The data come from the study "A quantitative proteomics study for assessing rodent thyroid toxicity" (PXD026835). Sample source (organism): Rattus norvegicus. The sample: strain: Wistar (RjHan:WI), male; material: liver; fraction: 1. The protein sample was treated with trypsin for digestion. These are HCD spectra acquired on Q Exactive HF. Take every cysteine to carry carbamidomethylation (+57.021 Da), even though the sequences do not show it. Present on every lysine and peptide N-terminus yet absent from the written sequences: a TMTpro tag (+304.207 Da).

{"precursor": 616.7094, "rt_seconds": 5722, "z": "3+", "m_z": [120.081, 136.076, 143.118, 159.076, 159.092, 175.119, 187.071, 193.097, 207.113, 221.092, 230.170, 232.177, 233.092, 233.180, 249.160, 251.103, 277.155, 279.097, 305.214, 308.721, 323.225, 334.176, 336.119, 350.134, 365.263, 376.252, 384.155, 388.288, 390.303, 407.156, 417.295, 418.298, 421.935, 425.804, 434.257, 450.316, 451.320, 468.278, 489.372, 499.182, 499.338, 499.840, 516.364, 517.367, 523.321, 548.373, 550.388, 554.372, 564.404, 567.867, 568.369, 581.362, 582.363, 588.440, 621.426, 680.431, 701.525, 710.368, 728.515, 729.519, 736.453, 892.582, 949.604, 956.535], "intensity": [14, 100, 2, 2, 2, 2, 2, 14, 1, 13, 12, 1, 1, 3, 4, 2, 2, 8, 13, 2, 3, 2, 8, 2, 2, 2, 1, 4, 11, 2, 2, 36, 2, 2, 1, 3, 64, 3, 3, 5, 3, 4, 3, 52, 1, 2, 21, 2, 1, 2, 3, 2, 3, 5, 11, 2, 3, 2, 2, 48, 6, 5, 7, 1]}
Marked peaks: 451.320 y1 +K | 550.388 y2 +V | 621.426 y3 +A | 736.453 y4 +D | 956.535 y6 +GY | 418.298 b1 +I | 517.367 b2 +V | 729.519 b4 +VL | 892.582 b5 +Y | 949.604 b6 +G | 390.303 a1 | 489.372 a2 | 588.440 a3 | 701.525 a4 | 159.076 internal DA-CO | 187.071 internal DA | 193.097 internal YG-CO | 221.092 internal YG | 249.160 internal LY-CO | 251.103 internal YD-CO | 277.155 internal LY | 279.097 internal YD | 334.176 internal LYG | 336.119 internal GYD | 350.134 internal YDA | 384.155 internal YGY | 407.156 internal GYDA | 499.182 internal YGYD | 136.076 Imm-Y | 305.214 tag ion
Plausible peptides: {"IVVLYGYDAVK": "confident"}
Modifications: only the fixed ones; Elemental formula: C76[13C]14H144N14[15N]4O22; Precursor error: +0.5 ppm; Backbone bonds with an ion: 9 of 10; Source protein: Cytochrome P450 2A2 (Cyp2a2, P15149); Protein's organism: Rattus norvegicus; Order not shown by the fragments: V3-L4